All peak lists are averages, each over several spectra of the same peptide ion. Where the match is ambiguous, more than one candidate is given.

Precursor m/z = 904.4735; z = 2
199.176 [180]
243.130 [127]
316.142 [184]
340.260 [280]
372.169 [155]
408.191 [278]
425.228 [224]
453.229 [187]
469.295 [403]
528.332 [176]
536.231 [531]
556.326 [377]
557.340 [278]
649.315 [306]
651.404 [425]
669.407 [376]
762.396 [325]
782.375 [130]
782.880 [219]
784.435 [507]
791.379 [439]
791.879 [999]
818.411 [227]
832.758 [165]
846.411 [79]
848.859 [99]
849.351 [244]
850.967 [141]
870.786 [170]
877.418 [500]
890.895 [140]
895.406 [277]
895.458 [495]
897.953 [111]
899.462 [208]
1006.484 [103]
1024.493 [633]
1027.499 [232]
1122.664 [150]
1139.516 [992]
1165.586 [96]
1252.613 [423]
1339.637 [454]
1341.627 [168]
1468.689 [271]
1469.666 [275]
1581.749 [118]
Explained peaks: y4 at 536.231, y5 +L at 649.315, y6 +L at 762.396, y7 +D at 877.418, y8 +F at 1024.493, y9 +D at 1139.516, y11 +SL at 1339.637, y13 +LE at 1581.749, y13++ at 791.379, b3 +LIL at 340.260, b4 +E at 469.295, b5 +S at 556.326, b6 +L at 669.407, b7 +D at 784.435, y8-H2O at 1006.484, y13-H2O++ at 782.375, b6-H2O at 651.404, a2 at 199.176, a5 at 528.332, p-H2O++ at 895.458, internal-LE at 243.130, internal-SLD at 316.142, internal-LEE at 372.169, b5 13C at 557.340, y13-H2O++ 13C at 782.880
Proposed sequence: LILESLDFDLLEEMK
Confidence in the match: 0.99
PTMs: none
Elemental formula: C82H134N16O27S
Share of listed intensity explained: 63%
Residues the ladder does not order: E12-K15

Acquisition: The sample derives from Zea mays. Fragmentation: CID.